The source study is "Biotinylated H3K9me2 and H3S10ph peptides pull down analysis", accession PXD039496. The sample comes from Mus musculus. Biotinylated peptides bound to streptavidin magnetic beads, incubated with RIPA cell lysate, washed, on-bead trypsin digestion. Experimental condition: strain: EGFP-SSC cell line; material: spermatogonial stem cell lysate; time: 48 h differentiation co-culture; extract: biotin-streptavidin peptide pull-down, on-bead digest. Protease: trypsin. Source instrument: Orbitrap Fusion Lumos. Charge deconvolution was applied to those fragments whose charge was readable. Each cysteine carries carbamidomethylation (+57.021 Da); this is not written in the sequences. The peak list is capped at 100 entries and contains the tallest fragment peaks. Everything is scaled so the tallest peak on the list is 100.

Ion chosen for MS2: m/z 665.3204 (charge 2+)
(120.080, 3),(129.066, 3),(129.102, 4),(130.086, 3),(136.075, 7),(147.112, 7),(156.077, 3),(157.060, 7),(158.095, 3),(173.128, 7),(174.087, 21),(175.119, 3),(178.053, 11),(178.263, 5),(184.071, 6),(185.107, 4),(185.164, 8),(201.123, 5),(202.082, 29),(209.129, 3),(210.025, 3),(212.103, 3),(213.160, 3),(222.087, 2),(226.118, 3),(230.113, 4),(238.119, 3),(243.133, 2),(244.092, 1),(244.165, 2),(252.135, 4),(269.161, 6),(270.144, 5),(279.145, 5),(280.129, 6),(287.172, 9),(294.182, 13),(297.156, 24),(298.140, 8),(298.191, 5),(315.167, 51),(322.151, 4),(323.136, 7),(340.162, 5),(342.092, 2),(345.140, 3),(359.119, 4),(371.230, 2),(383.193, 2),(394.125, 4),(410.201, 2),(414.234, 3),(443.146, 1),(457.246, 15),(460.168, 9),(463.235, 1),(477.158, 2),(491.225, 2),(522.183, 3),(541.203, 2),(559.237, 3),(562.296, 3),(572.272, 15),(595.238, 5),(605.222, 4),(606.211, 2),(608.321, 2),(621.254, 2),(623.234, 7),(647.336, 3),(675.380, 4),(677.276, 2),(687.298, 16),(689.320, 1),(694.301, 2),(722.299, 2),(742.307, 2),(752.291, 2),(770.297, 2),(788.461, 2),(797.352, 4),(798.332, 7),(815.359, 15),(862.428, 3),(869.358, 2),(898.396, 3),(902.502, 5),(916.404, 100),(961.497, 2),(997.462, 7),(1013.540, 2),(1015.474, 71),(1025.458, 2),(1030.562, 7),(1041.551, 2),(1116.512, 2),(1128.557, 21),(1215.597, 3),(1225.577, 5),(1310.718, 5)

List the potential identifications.
NSLVTQDDYFK
Confidence: secure, 99%

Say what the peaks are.
120.080 is F immonium | 129.102 is y1-H2O | 130.086 is y1-NH3 | 136.075 is Y immonium | 147.112 is y1 | 173.128 is internal SL-CO | 174.087 is a2 | 184.071 is b2-H2O | 185.164 is internal LV-CO | 201.123 is internal SL | 202.082 is b2 | 212.103 is internal TQ-H2O | 213.160 is internal LV | 230.113 is internal TQ | 244.092 is internal QD | 287.172 is a3 | 294.182 is y2 | 297.156 is b3-H2O | 298.140 is b3-NH3 | 315.167 is b3 | 345.140 is internal TQD | 359.119 is internal QDD | 394.125 is internal DDY | 414.234 is b4 | 457.246 is y3 | 460.168 is internal TQDD | 522.183 is internal QDDY | 572.272 is y4 | 687.298 is y5 | 797.352 is y6-H2O | 798.332 is y6-NH3 | 815.359 is y6 | 898.396 is y7-H2O | 916.404 is y7 | 997.462 is y8-H2O | 1015.474 is y8 | 1128.557 is y9 | 1215.597 is y10

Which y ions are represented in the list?
y1, y2, y3, y4, y5, y6, y7, y8, y9 and y10.